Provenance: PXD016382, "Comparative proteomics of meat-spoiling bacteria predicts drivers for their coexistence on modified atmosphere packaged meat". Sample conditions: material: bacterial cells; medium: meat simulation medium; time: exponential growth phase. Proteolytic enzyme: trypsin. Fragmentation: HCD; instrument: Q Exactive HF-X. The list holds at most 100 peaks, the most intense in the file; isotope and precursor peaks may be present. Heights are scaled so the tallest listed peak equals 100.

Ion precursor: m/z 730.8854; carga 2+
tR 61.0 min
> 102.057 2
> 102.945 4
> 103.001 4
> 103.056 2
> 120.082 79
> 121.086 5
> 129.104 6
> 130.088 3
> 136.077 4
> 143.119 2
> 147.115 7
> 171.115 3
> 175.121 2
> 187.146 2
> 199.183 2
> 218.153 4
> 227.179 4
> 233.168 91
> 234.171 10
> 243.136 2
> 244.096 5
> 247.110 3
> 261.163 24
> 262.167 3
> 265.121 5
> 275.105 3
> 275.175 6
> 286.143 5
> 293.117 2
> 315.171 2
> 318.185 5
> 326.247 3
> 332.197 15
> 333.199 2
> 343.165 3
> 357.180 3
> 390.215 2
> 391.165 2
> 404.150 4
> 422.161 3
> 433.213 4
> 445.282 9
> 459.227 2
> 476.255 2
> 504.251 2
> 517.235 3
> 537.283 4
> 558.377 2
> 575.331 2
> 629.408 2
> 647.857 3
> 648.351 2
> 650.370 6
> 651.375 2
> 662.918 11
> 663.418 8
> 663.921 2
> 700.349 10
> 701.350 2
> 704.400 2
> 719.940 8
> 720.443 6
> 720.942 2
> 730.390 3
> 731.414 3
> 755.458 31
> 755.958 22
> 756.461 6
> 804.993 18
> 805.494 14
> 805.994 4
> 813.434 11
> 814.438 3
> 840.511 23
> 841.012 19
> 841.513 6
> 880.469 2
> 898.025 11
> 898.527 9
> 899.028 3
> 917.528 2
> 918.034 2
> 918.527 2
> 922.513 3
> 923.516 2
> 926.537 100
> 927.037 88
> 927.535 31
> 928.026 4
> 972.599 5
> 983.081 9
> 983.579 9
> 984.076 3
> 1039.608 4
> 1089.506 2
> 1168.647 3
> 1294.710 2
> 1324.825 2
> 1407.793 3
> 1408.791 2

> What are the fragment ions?
y1 +R: 175.12
y3 +SQ: 390.22
y4 +F: 537.28
y5 +Y: 700.35
y6 +L: 813.43
y8 +LL: 1039.61
y9 +E: 1168.65
b2 +EY: 293.12
b3 +E: 422.16
b2-H2O: 275.11
b3-H2O: 404.15
b4-H2O: 517.24
a1: 102.06
a2: 265.12
imm(F): 120.08
imm(Y): 136.08
imm(F) iso1: 121.09
y5 iso1: 701.35
y6 iso1: 814.44

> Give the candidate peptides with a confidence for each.
EYELLLYFSQR, 99%

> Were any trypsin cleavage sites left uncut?
No missed sites.

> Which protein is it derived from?
Response regulator transcription factor (KII88_03230, A0AB35FY17, Leuconostoc gelidum), residues 161 to 171; it is shared, with other genes numbering 2.